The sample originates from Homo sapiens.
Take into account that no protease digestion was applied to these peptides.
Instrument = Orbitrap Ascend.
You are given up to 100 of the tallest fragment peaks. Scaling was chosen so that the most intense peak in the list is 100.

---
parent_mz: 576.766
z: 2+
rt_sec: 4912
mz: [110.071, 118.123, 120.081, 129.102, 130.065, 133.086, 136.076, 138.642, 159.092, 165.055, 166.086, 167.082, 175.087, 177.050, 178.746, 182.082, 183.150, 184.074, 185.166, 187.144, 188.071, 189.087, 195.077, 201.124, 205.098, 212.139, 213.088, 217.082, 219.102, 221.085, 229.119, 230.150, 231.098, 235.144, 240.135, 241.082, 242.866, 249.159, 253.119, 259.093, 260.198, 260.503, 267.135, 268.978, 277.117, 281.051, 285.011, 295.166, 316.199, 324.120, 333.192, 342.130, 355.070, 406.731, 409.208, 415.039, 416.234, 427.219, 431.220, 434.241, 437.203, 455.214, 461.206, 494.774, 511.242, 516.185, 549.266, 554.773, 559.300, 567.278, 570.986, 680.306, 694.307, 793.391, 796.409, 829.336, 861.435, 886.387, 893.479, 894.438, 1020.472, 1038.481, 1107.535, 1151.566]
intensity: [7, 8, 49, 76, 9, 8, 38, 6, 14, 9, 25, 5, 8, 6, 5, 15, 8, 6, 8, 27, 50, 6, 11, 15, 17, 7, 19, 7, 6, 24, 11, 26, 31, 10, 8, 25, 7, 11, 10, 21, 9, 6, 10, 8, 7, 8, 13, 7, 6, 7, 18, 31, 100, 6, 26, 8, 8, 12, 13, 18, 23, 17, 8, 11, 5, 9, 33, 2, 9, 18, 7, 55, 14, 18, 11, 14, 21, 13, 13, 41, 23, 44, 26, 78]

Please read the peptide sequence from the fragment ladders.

Precursor record: m/z 576.766 | charge 2+ | neutral mass 1151.517 Da.

y series, reading in from the C-terminus, initial value water plus a proton (19.018):
y1 205.098: +186.080 = W
y2 333.192: +128.094 = K
y3 434.241: +101.049 = T
y4 549.266: +115.025 = D
y5 680.306: +131.040 = M
y6 793.391: +113.085 = L/I
y7 894.438: +101.047 = T
From: last y ion; to: whole peptide (MH+); difference: 258.09 = maybe E + E

From these steps alone: [258.09 Da]TLMDTKW. Each L may be isoleucine.

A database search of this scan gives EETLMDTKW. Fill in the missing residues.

The gap of 258.09 is EE, calculated 258.085.
The peptide's calculated mass is 1151.517 Da.

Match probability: 0.99
Interpreted peaks: y1 = 205.098, y2 = 333.192, y3 = 434.241, y4 = 549.266, y5 = 680.306, y6 = 793.391, y7 = 894.438, b2 = 259.093, y3-H2O = 416.234, b2-H2O = 241.082, b3-H2O = 342.130, b4-H2O = 455.214, a2 = 231.098, internal-TLMD = 461.206, imm. W = 159.092